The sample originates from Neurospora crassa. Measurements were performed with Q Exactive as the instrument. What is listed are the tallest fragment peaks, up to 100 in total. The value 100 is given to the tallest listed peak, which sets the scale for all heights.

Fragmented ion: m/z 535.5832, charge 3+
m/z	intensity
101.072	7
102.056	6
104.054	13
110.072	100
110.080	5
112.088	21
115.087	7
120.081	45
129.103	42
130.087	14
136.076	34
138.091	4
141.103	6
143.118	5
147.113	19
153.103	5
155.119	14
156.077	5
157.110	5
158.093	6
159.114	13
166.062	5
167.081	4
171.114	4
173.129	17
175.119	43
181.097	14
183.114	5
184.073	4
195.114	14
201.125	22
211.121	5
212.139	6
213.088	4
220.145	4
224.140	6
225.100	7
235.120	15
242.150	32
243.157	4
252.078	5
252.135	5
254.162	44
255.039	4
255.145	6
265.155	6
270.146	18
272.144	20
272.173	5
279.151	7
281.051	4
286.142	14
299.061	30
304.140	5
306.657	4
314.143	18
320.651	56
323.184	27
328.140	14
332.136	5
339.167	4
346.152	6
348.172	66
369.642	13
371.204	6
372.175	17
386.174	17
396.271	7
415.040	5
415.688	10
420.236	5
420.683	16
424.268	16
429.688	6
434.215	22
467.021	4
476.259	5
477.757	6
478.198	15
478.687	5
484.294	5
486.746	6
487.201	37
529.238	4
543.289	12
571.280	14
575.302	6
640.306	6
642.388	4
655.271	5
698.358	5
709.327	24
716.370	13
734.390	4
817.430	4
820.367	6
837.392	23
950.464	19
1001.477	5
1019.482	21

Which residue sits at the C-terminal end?
R (arginine).

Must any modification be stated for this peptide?
Yes. Mods: phosphorylation on S3.

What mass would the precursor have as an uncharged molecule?
M = (m/z − 1.00728) × 3 = 1603.728 Da.

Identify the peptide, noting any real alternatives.
RPS[Phospho]PHLQYQNER (0.99)

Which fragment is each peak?
* 101.072 = immonium Q
* 102.056 = immonium E
* 110.072 = immonium H
* 112.088 = immonium R-NH3
* 136.076 = immonium Y
* 157.110 = y1-H2O
* 158.093 = y1-NH3
* 175.119 = y1
* 254.162 = b2
* 279.151 = b5-H3PO4++
* 323.184 = b3-H3PO4
* 328.140 = b5++
* 420.236 = b4-H3PO4
* 476.259 = int. PHLQ
* 529.238 = y4-NH3
* 655.271 = b5
* 709.327 = y5
* 820.367 = y6-NH3
* 837.392 = y6
* 950.464 = y7